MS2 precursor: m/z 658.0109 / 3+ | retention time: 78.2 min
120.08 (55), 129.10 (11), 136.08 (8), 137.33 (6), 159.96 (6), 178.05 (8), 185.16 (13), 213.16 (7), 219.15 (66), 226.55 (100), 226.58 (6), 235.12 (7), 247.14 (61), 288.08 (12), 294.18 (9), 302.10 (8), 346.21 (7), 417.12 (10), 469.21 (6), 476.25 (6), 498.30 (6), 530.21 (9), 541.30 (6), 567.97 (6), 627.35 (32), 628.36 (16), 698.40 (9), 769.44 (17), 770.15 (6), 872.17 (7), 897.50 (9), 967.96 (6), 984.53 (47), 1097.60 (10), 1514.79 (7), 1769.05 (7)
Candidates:
  VFVIDGDEISQAAPHVFK 99%
Modifications: none
Chemical formula: C91H138N22O27
Calculated monoisotopic mass: 1971.0102 Da
Error: +0.4 ppm
Explained intensity: 60%
Bond coverage: 9 of 17
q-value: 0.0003
Measured neutral mass: 1971.011 Da
Matched peaks: a2 = 219.15 | b2 = 247.14 | imm(F) = 120.08 | y9 = 984.53 | y5 = 627.35 | y7 = 769.44 | internal-DGD = 288.08 | y1-H2O = 129.10 | internal-DGDE = 417.12 | y10 = 1097.60 | y6 = 698.40 | y8 = 897.50 | y2 = 294.18 | internal-GDE = 302.10 | internal-PH = 235.12 | b3 = 346.21

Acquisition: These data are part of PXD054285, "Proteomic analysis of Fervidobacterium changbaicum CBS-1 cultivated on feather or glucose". The biological source of the sample is Fervidobacterium changbaicum. Conditions of this sample: strain: CBS-1; genome: CP026721. Proteins were digested with trypsin. Note that the instrument was Orbitrap Exploris 480.